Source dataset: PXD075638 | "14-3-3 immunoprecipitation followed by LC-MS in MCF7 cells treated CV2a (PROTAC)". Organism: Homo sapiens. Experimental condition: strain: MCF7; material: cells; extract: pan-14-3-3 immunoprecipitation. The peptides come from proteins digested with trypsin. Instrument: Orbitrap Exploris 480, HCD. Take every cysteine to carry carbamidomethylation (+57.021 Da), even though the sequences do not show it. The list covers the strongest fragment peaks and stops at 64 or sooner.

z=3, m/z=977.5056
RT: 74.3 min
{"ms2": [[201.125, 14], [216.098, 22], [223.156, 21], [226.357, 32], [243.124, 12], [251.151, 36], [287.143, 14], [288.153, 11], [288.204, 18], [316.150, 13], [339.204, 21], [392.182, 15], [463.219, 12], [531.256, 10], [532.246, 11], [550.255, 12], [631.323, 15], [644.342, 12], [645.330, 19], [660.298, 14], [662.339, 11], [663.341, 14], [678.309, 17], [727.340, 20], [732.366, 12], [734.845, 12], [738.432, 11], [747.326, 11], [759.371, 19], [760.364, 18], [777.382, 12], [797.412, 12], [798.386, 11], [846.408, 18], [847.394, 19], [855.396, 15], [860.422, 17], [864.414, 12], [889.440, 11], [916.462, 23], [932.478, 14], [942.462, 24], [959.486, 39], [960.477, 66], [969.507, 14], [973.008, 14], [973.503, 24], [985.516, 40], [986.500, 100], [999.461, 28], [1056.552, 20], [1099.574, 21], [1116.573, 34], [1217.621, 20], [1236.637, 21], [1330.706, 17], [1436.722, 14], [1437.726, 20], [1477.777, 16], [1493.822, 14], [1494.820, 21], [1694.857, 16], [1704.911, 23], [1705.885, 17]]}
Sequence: VNHMPSTVDVATALPLQ[Deamidated]VAPSAVPMDLR, probability 25%; VN[Deamidated]HMPSTVDVATALPLQVAPSAVPMDLR, probability 25%; VNHMPSTVDVATALPLQVAPSAVPMDLR picked at isotope +1, probability 5%
Measured neutral mass: 2929.495 Da
Ions assigned, taking the likeliest candidate: 288.204 (y2), 532.246 (b10-NH3++), 631.323 (y5), 973.503 (b19++), 985.516 (y9), 1056.552 (y10), 1436.722 (b14), 1437.726 (b14 M+1), 1477.777 (y14-NH3)